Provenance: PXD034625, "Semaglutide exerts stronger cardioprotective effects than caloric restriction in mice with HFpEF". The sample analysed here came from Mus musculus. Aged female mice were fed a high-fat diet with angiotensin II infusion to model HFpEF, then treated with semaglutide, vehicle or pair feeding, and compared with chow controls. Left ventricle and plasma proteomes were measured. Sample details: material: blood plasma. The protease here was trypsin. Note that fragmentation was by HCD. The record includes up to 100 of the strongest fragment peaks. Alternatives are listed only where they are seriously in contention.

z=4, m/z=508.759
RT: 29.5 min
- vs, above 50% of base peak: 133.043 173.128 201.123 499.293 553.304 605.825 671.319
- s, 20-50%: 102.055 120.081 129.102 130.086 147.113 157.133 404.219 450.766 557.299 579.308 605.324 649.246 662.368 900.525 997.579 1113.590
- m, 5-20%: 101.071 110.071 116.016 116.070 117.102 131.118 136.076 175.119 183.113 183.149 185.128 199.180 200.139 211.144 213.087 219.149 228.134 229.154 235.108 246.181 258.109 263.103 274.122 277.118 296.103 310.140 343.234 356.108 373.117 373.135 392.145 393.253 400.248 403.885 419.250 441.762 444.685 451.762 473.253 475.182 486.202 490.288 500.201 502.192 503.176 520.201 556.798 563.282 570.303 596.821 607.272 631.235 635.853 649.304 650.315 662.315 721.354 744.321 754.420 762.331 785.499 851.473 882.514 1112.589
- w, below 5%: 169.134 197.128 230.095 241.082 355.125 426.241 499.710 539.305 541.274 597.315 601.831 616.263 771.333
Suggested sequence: QEDFELLC[+57.0215]PDGTRKPVK
Est. probability: 99%
Modified residues: carbamidomethylation on C8; Formula: C88H142N24O29S; Explained intensity: 42%; Cleavages seen: 12 of 16; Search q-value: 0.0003; Observed mass: 2031.007 Da; Order not fixed by the main ion series: Q1-E2, G11-K14
Fragment annotation: 101.071: a1; 102.055: immonium E; 120.081: immonium F; 129.102: y1-18; 130.086: y1-17; 133.043: immonium C(cam); 147.113: y1; 229.154: y2-17; 241.082: b2-17; 246.181: y2; 258.109: b2; 343.234: y3; 355.125: b3-18; 356.108: b3-17; 373.117: int C[+57.0215]PD; 373.135: b3; 392.145: int EDF; 393.253: y7^2; 441.762: y8-18^2; 450.766: y8^2; 486.202: int LC[+57.0215]PD; 490.288: y9-18^2; 499.293: y9^2; 502.192: b4-18; 503.176: b4-17; 520.201: b4; 570.303: y10-18^2; 579.308: y10^2; 631.235: b5-18; 635.853: y11^2; 649.246: b5; 744.321: b6-18; 762.331: b6; 785.499: y7; 882.514: y8-18; 900.525: y8; 997.579: y9